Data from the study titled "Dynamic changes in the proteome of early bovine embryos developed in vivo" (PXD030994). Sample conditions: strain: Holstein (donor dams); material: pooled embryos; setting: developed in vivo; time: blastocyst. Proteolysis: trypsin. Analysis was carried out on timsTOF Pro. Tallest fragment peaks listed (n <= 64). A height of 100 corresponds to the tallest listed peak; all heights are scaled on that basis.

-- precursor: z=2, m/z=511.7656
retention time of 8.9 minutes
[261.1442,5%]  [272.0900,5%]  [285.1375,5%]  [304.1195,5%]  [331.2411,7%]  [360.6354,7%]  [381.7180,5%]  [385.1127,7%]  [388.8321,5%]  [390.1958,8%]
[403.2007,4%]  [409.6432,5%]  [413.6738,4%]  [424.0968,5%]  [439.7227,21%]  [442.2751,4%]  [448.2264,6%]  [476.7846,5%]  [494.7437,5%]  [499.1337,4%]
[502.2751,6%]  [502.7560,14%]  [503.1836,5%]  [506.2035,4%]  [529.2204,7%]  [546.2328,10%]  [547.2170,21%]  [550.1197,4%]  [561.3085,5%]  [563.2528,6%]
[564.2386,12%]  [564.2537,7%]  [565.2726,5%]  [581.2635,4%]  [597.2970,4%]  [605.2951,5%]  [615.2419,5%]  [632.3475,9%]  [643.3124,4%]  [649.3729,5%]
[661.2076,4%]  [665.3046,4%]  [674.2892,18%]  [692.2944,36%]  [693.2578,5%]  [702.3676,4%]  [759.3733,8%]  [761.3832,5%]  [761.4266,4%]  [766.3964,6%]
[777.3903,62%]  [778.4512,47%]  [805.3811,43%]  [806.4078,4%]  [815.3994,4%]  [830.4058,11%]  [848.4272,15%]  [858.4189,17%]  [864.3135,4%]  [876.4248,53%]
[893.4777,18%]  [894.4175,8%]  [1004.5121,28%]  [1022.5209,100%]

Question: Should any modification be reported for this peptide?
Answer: No modification to report.

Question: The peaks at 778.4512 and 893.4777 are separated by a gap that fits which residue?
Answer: The residue mass of aspartate (D) is 115.0269, which matches the gap of 115.0265.

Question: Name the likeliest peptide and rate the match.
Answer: EDYRQIAK, 99%

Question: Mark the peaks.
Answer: parent (1022.5209), a_6 (777.3903), b_7 (876.4248), y_6 (778.4512), b_6 (805.3811), b_5 (692.2944), b_4-NH3 (547.2170), y_7 (893.4777), b_5-H2O (674.2892), b_7-H2O (858.4189), a_7 (848.4272), parent-H2O++ (502.7560), b_4 (564.2386), b_4-H2O (546.2328), int(YRQ) (448.2264), int(DYRQ) (563.2528), int(YRQI) (561.3085), y_6-NH3 (761.4266), b_6++ (403.2007)